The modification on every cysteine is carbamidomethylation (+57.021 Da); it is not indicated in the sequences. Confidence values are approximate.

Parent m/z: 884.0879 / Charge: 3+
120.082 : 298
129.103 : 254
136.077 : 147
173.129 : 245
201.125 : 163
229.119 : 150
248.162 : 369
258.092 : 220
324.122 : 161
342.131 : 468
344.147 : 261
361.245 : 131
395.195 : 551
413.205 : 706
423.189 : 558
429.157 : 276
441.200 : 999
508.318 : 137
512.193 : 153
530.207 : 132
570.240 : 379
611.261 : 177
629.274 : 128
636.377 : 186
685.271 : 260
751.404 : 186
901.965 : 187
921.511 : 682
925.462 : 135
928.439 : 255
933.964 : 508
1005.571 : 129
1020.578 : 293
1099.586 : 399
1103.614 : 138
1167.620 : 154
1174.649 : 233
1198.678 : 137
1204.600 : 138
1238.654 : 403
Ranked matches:
1) [-17.0265]-QETVEDVPCGNTVAM[+15.9949]VGLDQFITK: 99%
Formula: C113H180N28O41S2 | Theoretical neutral mass: 2649.2302 Da
Labelled peaks:
248.162 → y2 +TK
361.245 → y3 +I
508.318 → y4 +F
636.377 → y5 +Q
751.404 → y6 +D
921.511 → y8 +GL
1020.578 → y9 +V
1167.620 → y10 +M[+15.9949]
1238.654 → y11 +A
933.964 → y17(2+)
342.131 → b3 +[-17.0265]-QET
441.200 → b4 +V
570.240 → b5 +E
685.271 → b6 +D
129.103 → y1-18
1103.614 → y10-64
1174.649 → y11-64
901.965 → y17-64(2+)
324.122 → b3-18
423.189 → b4-18
413.205 → a4
173.129 → int(TV-28)
201.125 → int(TV)
229.119 → int(VE)
258.092 → int(PC)
344.147 → int(VED)
429.157 → int(PCGN)
530.207 → int(PCGNT)
629.274 → int(PCGNTV)
120.082 → imm. F

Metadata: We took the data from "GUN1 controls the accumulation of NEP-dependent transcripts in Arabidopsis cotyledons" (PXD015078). Organism of origin: Arabidopsis thaliana. Conditions of this sample: strain: Col-0; genotype: wild type; material: seedlings (cotyledons); treatment: lincomycin; time: 6 days after sowing; extract: soluble protein fraction. The sample was digested using trypsin. The experiment used Q Exactive as its mass spectrometer.